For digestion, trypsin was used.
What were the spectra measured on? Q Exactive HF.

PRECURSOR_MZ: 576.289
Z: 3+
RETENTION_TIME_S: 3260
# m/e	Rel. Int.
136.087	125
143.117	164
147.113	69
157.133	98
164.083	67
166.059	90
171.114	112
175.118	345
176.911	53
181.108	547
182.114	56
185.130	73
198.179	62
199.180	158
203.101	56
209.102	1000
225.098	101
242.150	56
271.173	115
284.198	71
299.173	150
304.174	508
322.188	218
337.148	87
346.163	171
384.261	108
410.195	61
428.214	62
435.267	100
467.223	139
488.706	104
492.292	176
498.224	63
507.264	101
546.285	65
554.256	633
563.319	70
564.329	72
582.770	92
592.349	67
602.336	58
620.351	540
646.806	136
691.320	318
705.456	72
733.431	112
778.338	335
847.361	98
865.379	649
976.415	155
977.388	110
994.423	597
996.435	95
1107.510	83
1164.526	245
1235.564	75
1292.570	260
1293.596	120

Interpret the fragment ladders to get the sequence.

The precursor has m/z 576.289 and charge 3+, which gives a neutral mass of 1725.845 Da.

y series, C-terminal residue first, counted from water plus a proton (19.018):
y1 175.118: +156.100 = R
y3 467.223: +292.105 = a gap (could be E + Y, in either order)
y4 554.256: +87.033 = S
y5 691.320: +137.064 = H
y6 778.338: +87.018 = S
y7 865.379: +87.041 = S
y8 994.423: +129.044 = E
y9 1107.510: +113.087 = L/I
y10 1164.526: +57.016 = G
y11 1235.564: +71.038 = A
y12 1292.570: +57.006 = G
Last y ion to whole peptide (MH+): 434.28 = a gap, left open

b ions: N-terminus first, starting mass one proton (1.007):
b2 209.102: +208.095 = a gap (could be A + H, in either order)
b3 322.188: +113.086 = L/I
b4 435.267: +113.079 = L/I
b5 492.292: +57.025 = G
b6 563.319: +71.027 = A
b7 620.351: +57.032 = G
b8 733.431: +113.080 = L/I

Together the steps give <gap 208.095>LLGAGLESSHS<gap 292.105>R, with each open stretch written as its mass. L is written for L/I.

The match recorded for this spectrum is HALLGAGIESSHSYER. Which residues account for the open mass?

Gap 208.095 -> HA (208.096)
Gap 292.105 -> YE (292.106)
Total: 1725.843 Da calculated, 1725.845 Da from the precursor.

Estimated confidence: 99%
Annotation:
internal LG-CO: 143.117
internal AL-CO: 157.133
internal LG: 171.114
y1: 175.118
a2: 181.108
internal AL: 185.130
b2: 209.102
internal SH: 225.098
internal LGA: 242.150
internal LLG: 284.198
internal LGAG: 299.173
b3-H2O: 304.174
b3: 322.188
y5(2+): 346.163
b4: 435.267
y3: 467.223
y8-H2O(2+): 488.706
b5: 492.292
y4: 554.256
b6: 563.319
y10(2+): 582.770
b7-H2O: 602.336
b7: 620.351
y12(2+): 646.806
y5: 691.320
b8: 733.431
y6: 778.338
y7-H2O: 847.361
y7: 865.379
y8-H2O: 976.415
y8-NH3: 977.388
y8: 994.423
y9: 1107.510
y10: 1164.526
y11: 1235.564
y12: 1292.570